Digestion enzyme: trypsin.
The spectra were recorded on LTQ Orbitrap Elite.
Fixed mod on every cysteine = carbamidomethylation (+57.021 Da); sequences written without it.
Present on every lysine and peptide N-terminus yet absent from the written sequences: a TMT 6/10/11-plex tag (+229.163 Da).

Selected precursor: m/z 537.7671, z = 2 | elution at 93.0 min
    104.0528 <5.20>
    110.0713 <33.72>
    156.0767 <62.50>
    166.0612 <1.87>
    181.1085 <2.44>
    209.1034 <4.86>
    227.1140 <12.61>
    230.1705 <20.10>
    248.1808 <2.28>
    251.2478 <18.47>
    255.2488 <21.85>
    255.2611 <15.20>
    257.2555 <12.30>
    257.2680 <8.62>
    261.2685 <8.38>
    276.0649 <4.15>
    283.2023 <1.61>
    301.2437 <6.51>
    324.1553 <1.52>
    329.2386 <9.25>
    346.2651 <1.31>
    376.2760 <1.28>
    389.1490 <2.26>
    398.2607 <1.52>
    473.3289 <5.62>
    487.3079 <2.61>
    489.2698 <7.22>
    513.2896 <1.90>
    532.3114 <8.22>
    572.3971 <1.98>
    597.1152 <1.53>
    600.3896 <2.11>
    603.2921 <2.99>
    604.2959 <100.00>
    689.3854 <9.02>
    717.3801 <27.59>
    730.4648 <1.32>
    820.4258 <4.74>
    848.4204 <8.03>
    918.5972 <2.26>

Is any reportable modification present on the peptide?
No.

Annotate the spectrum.
156.0767 y1 +H | 227.1140 y2 +A | 329.2386 b1 +V | 489.2698 b2 +C | 604.2959 b3 +D | 717.3801 b4 +L | 848.4204 b5 +M | 209.1034 y2-H2O | 301.2437 a1 | 689.3854 a4 | 820.4258 a5 | 276.0649 internal CD | 389.1490 internal CDL | 104.0528 M immonium | 110.0713 H immonium | 230.1705 whole tag

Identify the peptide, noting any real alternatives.
VCDLMAH, probability 0.99

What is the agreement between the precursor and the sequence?
Using the theoretical m/z of 537.7673, one obtains an error of -0.4 ppm.

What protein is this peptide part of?
Glyceraldehyde-3-phosphate dehydrogenase (A0A3Q2G876), residues 322 to 328.

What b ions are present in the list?
b1, b2, b3, b4 and b5.